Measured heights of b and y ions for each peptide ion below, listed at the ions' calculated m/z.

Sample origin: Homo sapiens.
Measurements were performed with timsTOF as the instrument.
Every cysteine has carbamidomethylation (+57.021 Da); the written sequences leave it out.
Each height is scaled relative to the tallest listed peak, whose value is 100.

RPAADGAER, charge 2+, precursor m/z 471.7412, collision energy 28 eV
432.2201: 100 y4
511.2623: 83 b5
547.2471: 36 y5
568.2838: 90 b6
618.2842: 70 y6
768.3635: 88 b8
786.3741: 73 y8

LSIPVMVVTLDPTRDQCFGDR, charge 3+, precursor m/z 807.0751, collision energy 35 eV
411.2602: 41 b4
626.2804: 54 y10++
740.3359: 84 y12++
782.3250: 51 y6
790.8597: 63 y13++
840.3939: 55 y14++
889.9282: 70 y15++
955.4484: 69 y16++
1004.9826: 47 y17++
1053.5090: 100 y18++
1153.5670: 25 y20++

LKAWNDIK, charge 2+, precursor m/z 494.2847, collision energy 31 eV
375.2238: 54 y3
489.2667: 48 y4
499.3027: 70 b4
675.3461: 45 y5
728.3726: 73 b6
746.3832: 100 y6
874.4781: 25 y7

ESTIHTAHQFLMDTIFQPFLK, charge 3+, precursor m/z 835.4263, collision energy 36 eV
503.2411: 78 b9++
504.3181: 22 y4
568.2725: 100 b5
576.7753: 84 b10++
632.3766: 38 y5
633.3173: 84 b11++
740.3574: 26 b7
756.3510: 54 b13++
779.4451: 54 y6
806.8749: 78 b14++
863.4169: 67 b15++
877.4163: 22 b8
892.5291: 36 y7
1005.4749: 50 b9
1123.0410: 46 b19++

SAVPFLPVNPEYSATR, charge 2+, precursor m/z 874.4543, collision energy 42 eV
347.2037: 49 y3
355.1976: 86 b4
502.2660: 77 b5
597.2991: 16 y5
615.3501: 100 b6
811.4713: 27 b8
823.3945: 62 y7
925.5142: 21 b9
937.4374: 40 y8
1036.5059: 35 y9
1133.5586: 69 y10
1246.6426: 18 y11
1393.7111: 7 y12
1490.7638: 31 y13

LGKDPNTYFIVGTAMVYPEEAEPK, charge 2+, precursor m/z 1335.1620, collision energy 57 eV
244.1656: 100 y2
414.2347: 50 b4
702.3304: 78 y6
799.3832: 48 y7
889.4414: 36 b8
962.4465: 26 y8
1149.5939: 66 b10
1364.6403: 60 y12

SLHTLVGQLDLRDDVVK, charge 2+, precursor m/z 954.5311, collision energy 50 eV
338.1823: 68 b3
345.2496: 95 y3
439.2299: 32 b4
651.3824: 100 b6
844.4887: 89 y7
959.5156: 68 y8

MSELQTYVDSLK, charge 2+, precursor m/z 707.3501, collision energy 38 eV
347.2289: 61 y3
348.1224: 68 b3
461.2065: 29 b4
462.2558: 36 y4
561.3243: 62 y5
724.3876: 100 y6
825.4352: 81 y7
853.3760: 28 b7
953.4938: 26 y8
1066.5779: 39 y9
1282.6525: 27 y11

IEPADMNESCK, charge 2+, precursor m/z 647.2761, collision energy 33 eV
243.1339: 38 b2
637.2610: 82 y5
768.3015: 100 y6
883.3284: 78 y7
954.3655: 72 y8
1051.4183: 79 y9

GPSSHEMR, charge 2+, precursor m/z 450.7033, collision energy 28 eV
242.1135: 44 b3
306.1594: 55 y2
572.2609: 38 y4
659.2930: 33 y5
726.2875: 55 b7
746.3250: 100 y6
843.3777: 34 y7

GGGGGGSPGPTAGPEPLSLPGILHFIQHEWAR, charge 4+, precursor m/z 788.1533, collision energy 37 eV
229.0931: 97 b4
286.1146: 72 b5
343.1360: 44 b6
430.1681: 89 b7
527.2208: 39 b8
612.3071: 76 y9++
802.4282: 76 y13++
853.3799: 46 b12
858.9703: 100 y14++
902.4863: 94 y15++
910.4014: 19 b13
939.4796: 19 y7
1007.5547: 54 y17++
1120.6024: 77 y19++
1223.6068: 39 y9

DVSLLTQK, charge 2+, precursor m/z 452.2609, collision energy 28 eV
215.1026: 10 b2
302.1347: 17 b3
489.3031: 12 y4
602.3872: 19 y5
629.3505: 13 b6
689.4192: 100 y6

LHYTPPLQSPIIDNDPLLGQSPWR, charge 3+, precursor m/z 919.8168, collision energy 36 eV
414.2136: 30 b3
458.2510: 30 y3
515.2612: 39 b4
519.2744: 16 b9++
527.2957: 31 y9++
545.2831: 36 y4
567.8007: 30 b10++
624.3428: 23 b11++
641.8306: 30 y11++
673.3416: 34 y5
680.8848: 32 b12++
699.3441: 32 y12++
730.3631: 53 y6
738.3983: 100 b13++
755.8860: 27 y13++
795.4197: 15 b14++
812.4281: 17 y14++
822.4509: 27 b7
843.4471: 11 y7
852.9332: 23 b15++
860.9545: 32 y15++
901.4596: 23 b16++
904.4705: 14 y16++
950.5095: 41 b8
958.0016: 34 b17++
1014.5436: 38 b18++
1037.5415: 36 b9
1043.0544: 38 b19++
1053.5840: 21 y9
1107.0837: 18 b20++
1122.0946: 19 y20++
1150.5997: 39 b21++
1168.6110: 15 y10
1247.6783: 9 b11
1282.6538: 8 y11
1360.7623: 23 b12
1397.6808: 16 y12

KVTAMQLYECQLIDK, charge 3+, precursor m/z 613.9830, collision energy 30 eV
330.1809: 100 b6++
375.2238: 67 y3
488.3079: 61 y4
531.2960: 44 b5
616.3665: 66 y5
659.3545: 36 b6
772.4386: 62 b7
776.3971: 24 y6
806.8891: 89 y13++
1068.5031: 54 y8